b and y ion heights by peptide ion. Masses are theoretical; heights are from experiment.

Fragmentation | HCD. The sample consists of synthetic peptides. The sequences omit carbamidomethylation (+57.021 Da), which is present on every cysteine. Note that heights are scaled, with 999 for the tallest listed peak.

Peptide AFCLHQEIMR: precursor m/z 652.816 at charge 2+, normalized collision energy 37
1) 175.119 [310] y1
2) 219.113 [170] b2
3) 306.159 [100] y2
4) 379.143 [310] b3
5) 407.205 [440] y6(2+)
6) 419.243 [190] y3
7) 463.747 [60] y7(2+)
8) 543.763 [180] y8(2+)
9) 548.286 [230] y4
10) 617.297 [80] y9(2+)
11) 629.286 [60] b5
12) 676.345 [639] y5
13) 757.345 [40] b6
14) 813.404 [999] y6
15) 886.388 [60] b7
16) 926.488 [400] y7
17) 1086.518 [410] y8

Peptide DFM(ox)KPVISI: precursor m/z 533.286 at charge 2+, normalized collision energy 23
1) 132.102 [250] y1
2) 219.134 [999] y2
3) 263.103 [130] b2
4) 332.218 [80] y3
5) 402.238 [40] y7(2+)
6) 410.138 [110] b3
7) 424.223 [120] b7(2+)
8) 467.739 [280] b8(2+)
9) 475.773 [110] y8(2+)
10) 528.339 [70] y5
11) 538.233 [30] b4
12) 656.434 [110] y6
13) 734.354 [230] b6
14) 803.470 [280] y7
15) 847.438 [909] b7
16) 934.470 [250] b8
17) 950.538 [30] y8

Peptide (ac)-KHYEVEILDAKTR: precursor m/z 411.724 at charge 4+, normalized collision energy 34
1) 154.589 [20] b2(2+)
2) 171.113 [30] b1
3) 175.119 [280] y1
4) 202.634 [150] y3(2+)
5) 238.153 [789] y4(2+)
6) 276.167 [999] y2
7) 295.666 [180] y5(2+)
8) 300.642 [80] b4(2+)
9) 308.172 [130] b2
10) 350.177 [60] b5(2+)
11) 352.208 [370] y6(2+)
12) 404.262 [490] y3
13) 408.751 [110] y7(2+)
14) 414.698 [70] b6(2+)
15) 471.235 [190] b3
16) 473.272 [70] y8(2+)
17) 475.299 [669] y4
18) 590.326 [909] y5
19) 600.278 [240] b4
20) 699.346 [120] b5
21) 703.410 [549] y6
22) 816.494 [110] y7
23) 828.389 [240] b6
24) 941.473 [60] b7
25) 945.536 [40] y8

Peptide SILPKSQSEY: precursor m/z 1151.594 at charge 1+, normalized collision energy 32
1) 201.123 [120] b2
2) 314.207 [60] b3
3) 398.156 [60] y3
4) 613.246 [40] y5
5) 626.387 [100] b6
6) 741.341 [110] y6
7) 754.446 [40] b7
8) 838.394 [999] y7
9) 951.478 [210] y8
10) 970.520 [70] b9

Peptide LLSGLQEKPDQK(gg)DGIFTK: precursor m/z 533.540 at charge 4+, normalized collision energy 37
1) 147.113 [849] y1
2) 227.175 [519] b2
3) 248.160 [879] y2
4) 395.229 [999] y3
5) 508.313 [170] y4
6) 565.334 [689] y5
7) 631.822 [470] y10(2+)
8) 680.361 [909] y6
9) 695.870 [480] y11(2+)
10) 824.420 [260] y13(2+)
11) 880.963 [150] y14(2+)
12) 922.499 [250] y7
13) 952.989 [160] y16(2+)
14) 1050.558 [150] y8
15) 1262.638 [989] y10

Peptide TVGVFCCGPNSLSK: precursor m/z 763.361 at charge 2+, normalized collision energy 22
1) 147.113 [80] y1
2) 201.123 [240] b2
3) 234.145 [120] y2
4) 258.145 [280] b3
5) 347.229 [40] y3
6) 357.213 [280] b4
7) 434.261 [20] y4
8) 504.282 [80] b5
9) 511.723 [70] y9(2+)
10) 585.258 [290] y10(2+)
11) 645.357 [80] y6
12) 663.302 [619] y12(2+)
13) 702.378 [180] y7
14) 712.837 [70] y13(2+)
15) 862.409 [240] y8
16) 1022.439 [420] y9
17) 1169.508 [999] y10
18) 1179.492 [30] b11
19) 1268.576 [40] y11
20) 1292.576 [30] b12
21) 1325.598 [460] y12
22) 1379.608 [30] b13

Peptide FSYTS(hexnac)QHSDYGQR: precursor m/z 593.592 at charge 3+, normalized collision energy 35
1) 175.119 [230] y1
2) 235.108 [220] b2
3) 360.199 [170] y3
4) 431.694 [200] y7(2+)
5) 499.219 [110] b4
6) 523.262 [999] y4
7) 638.289 [190] y5
8) 725.321 [749] y6
9) 789.330 [110] b5
10) 862.380 [939] y7
11) 990.439 [240] y8

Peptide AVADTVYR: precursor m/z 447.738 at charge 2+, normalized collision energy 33
1) 171.113 [270] b2
2) 175.119 [150] y1
3) 242.150 [10] b3
4) 338.182 [60] y2
5) 437.251 [50] y3
6) 538.298 [390] y4
7) 653.325 [250] y5
8) 724.362 [999] y6
9) 823.431 [30] y7